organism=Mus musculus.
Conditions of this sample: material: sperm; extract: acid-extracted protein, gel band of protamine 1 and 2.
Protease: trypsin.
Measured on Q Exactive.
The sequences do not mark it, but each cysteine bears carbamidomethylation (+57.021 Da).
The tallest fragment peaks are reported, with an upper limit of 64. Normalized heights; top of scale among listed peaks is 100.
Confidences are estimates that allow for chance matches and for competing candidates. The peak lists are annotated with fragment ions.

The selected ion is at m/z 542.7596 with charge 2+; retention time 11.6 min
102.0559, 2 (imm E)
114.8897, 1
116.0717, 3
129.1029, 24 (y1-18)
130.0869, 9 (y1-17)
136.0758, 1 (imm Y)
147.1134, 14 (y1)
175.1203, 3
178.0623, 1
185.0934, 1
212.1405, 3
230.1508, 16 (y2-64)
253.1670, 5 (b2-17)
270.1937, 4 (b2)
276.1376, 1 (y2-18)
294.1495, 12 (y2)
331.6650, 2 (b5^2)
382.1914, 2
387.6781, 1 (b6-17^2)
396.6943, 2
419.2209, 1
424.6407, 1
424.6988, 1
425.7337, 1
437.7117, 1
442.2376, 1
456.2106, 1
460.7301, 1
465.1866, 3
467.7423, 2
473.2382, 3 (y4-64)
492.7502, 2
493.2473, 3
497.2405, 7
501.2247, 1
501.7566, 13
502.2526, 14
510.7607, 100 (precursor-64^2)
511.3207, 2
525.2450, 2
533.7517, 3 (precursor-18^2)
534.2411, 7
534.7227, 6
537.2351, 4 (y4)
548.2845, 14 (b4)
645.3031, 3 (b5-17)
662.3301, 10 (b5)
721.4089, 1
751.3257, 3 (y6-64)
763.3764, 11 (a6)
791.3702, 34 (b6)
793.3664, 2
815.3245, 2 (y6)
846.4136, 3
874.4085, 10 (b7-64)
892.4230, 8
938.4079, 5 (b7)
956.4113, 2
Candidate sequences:
* IRYDNEM(ox)K 98%
Molecular formula: C45H73N13O16S
Calculated mass: 1083.5019 Da
Error: +2.5 ppm
Backbone bonds with an ion: 5 of 7
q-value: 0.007
Protein: Transcription factor A, mitochondrial (Tfam, P40630)
Protein positions: 208-215
Stretches of unproven order: I1-R2, Y3-D4